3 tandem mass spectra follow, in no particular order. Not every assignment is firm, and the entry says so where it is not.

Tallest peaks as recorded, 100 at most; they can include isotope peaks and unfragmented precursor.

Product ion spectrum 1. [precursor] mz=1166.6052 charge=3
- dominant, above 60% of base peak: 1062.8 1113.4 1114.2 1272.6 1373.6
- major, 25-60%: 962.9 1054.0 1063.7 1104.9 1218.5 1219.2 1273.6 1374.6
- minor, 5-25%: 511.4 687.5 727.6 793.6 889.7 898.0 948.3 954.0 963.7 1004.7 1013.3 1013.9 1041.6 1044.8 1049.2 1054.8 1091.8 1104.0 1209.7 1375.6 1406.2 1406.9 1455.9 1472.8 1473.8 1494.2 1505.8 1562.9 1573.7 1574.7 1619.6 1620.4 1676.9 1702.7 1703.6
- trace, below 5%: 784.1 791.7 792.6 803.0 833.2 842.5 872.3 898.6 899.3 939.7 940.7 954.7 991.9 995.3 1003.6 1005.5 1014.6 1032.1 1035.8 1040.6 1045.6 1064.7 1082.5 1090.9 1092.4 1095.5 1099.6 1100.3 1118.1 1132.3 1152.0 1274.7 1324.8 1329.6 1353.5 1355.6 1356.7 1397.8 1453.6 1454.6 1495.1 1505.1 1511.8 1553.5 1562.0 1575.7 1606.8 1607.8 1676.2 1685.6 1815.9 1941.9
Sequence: RQPEGPKPGFMVEGATLETVTPIPYDVVNDLK (confidence 99%)
Calculated monoisotopic mass: 3496.7912 Da; Bond coverage: 14 of 31; Protein: Os03g0141000 protein (Os03g0141000, A3ADZ1); Position in protein: 130-161; Residues the ladder does not order: R1-E4, G5-K7, P8-E13, G14-T16, P22-I23, P24-D26, N29-D30
Peak annotations: b4 511.4, b7 793.6, b8-H2O 872.3, y8-NH3 948.3, b18++ 962.9, b19++ 1013.3, b20-H2O++ 1054.0, b20++ 1062.8, b21-H2O++ or b21-NH3++ 1104.9, b21++ 1113.4, b23++ 1218.5, y11 1272.6, y11 M+1 1273.6, y12-H2O 1355.6, y12 1373.6, y12 M+1 1374.6, b26++ 1406.2, b13 1453.6, y13-H2O 1454.6, y13 1472.8, y13 M+1 1473.8, y28++ 1494.2, b28++ 1505.1, y14 1573.7, y14 M+1 1574.7, b30++ 1619.6, b31++ 1676.2, y15 1702.7, y15 M+1 1703.6, y16 1815.9

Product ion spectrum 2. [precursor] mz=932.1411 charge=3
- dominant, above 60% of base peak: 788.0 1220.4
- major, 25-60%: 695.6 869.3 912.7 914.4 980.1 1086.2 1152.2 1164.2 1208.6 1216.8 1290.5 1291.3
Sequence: AFADSITNWADVVIAYEPVWAIGTGK (confidence 60%)
Peak annotations: b13++ 695.6, b15++ 788.0, b16++ 869.3, y21++ 1152.2, a11 1164.2, b22++ 1216.8, y11 1220.4

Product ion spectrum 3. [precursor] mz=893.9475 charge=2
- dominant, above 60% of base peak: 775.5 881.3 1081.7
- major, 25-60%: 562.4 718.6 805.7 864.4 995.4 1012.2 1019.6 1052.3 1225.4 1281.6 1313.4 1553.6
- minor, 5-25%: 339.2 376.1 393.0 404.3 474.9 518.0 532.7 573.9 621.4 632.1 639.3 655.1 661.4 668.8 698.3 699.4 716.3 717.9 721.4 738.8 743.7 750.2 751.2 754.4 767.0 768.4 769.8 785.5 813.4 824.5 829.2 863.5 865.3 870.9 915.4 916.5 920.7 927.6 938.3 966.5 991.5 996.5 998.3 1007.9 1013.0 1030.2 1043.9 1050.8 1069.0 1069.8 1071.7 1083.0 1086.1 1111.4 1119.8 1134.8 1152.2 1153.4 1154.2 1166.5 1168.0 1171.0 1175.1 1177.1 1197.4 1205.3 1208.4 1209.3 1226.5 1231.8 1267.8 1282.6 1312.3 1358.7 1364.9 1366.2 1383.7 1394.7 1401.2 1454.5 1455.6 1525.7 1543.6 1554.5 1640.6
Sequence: NFMIDFLMGGVSAAVSK (confidence 99%)
Calculated monoisotopic mass: 1785.8794 Da; Bond coverage: 13 of 16; Protein: ADP,ATP carrier protein, mitochondrial (Os02g0718900, P31691); Position in protein: 81-97; Residues the ladder does not order: N1-F2, S12-A13
Peak annotations: b3-NH3 376.1, b3 393.0, y4 404.3, y6 562.4, y7 661.4, b6-H2O 750.2, b6-NH3 751.2, b6 768.4, y9 775.5, b7-H2O 863.5, b7-NH3 864.4, b7-NH3 M+1 865.3, b7 881.3, b8-NH3 995.4, b8-NH3 M+1 996.5, b8 1012.2, b8 M+1 1013.0, y11 1019.6, b9-NH3 1052.3, y12 1166.5, b11-NH3 1208.4, b11 1225.4, b11 M+1 1226.5, y13 1281.6, y13 M+1 1282.6, b13 1383.7, y14 1394.7, b14 1454.5, y15 1525.7, b15 1553.6, b15 M+1 1554.5, b16 1640.6

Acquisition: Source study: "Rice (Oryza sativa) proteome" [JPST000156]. This sample is of Oryza sativa origin. Shotgun proteogenomics of undifferentiated cultured rice cells to build a proteome database that maps peptides to the rice genome and finds novel gene features. Tryptic digests were analysed unfractionated or after strong cation exchange or isoelectric focusing fractionation. Tryptic digests of cultured rice cell proteins, optionally fractionated by SCX or IEF; nanoLC-MS/MS on an LTQ Orbitrap hybrid ion trap-orbitrap. The proteins had been digested by trypsin. MS instrument: LTQ Orbitrap. Expect fragment mass errors of up to 0.5 m/z.